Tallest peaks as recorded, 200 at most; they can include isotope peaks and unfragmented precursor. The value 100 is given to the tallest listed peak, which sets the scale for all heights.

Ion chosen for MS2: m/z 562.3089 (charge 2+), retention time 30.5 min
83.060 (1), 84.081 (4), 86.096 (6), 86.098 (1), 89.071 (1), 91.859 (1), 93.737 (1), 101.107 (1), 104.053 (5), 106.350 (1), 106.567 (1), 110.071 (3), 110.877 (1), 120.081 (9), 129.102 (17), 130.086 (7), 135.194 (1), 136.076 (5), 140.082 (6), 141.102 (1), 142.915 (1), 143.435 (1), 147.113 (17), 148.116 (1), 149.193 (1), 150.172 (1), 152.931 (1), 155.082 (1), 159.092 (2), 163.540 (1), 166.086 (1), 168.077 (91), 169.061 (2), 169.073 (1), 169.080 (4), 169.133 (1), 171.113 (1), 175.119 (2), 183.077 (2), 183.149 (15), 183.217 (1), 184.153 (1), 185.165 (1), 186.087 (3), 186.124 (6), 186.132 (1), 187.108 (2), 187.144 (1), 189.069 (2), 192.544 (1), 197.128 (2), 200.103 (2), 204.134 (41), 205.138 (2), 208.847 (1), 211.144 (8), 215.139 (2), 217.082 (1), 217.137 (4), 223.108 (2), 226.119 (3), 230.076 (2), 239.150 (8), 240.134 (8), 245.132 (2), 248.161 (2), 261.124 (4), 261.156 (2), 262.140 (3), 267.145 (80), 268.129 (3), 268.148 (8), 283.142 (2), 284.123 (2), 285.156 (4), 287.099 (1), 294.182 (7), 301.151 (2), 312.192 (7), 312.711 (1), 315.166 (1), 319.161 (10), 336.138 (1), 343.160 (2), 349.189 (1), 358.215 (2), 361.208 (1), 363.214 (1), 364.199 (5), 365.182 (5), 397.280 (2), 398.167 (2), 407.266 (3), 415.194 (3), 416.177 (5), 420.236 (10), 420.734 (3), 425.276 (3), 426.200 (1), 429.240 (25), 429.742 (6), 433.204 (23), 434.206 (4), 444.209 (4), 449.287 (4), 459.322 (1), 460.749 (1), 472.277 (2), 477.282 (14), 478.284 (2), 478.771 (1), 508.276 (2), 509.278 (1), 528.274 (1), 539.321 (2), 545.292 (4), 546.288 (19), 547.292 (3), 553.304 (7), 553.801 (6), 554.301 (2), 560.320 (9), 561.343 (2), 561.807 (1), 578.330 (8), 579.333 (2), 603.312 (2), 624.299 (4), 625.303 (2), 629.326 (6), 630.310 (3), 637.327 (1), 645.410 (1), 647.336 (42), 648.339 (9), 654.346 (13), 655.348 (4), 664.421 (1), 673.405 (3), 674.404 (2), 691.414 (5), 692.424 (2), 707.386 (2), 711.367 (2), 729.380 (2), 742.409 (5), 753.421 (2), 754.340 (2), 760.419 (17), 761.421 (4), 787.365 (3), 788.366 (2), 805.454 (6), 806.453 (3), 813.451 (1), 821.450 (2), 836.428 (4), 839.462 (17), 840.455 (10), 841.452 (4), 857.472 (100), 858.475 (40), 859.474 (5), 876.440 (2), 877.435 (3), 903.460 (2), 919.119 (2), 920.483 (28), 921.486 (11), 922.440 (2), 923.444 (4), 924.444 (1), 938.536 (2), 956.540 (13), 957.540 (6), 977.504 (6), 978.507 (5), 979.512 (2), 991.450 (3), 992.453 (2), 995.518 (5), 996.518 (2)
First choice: not identified
Measured neutral mass: 1122.603 Da

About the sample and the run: Source species: Prevotella intermedia ATCC 25611 = DSM 20706. Experimental condition: strain: ATCC 25611. Protease: trypsin. MS used: Orbitrap Fusion Lumos.